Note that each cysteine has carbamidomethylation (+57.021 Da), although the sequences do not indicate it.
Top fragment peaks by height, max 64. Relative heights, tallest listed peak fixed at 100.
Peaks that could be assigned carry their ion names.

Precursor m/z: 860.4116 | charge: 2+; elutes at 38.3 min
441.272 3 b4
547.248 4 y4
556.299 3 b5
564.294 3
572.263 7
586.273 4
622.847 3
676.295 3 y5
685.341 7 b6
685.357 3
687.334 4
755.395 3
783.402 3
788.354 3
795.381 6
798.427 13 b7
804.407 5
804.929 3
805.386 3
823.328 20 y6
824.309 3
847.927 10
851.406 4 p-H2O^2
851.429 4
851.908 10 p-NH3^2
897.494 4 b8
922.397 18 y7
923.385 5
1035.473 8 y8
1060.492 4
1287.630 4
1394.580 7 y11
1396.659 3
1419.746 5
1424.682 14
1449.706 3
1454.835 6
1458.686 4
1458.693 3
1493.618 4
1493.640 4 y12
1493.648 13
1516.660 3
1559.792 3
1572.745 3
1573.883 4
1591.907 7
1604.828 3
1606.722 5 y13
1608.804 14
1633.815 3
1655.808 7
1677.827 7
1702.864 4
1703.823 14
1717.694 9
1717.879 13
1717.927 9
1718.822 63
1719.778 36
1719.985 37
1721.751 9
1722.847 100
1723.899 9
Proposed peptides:
* ILVDDELVM[Oxidation]EENER [confident, 99%]
Mods: oxidation on M9 | Formula: C71H118N18O29S | Calculated mass: 1718.8033 Da | Explained intensity: 19% | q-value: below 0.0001 | Protein's organism: Chryseobacterium nematophagum | Measured neutral mass: 1718.809 Da

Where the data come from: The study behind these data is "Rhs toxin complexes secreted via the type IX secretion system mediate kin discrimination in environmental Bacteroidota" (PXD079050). The sample was sourced from Chryseobacterium nematophagum. The sample: material: culture supernatant (secreted proteins); time: overnight culture; extract: TCA precipitation. Digest: trypsin. The experiment used timsTOF HT as its mass spectrometer.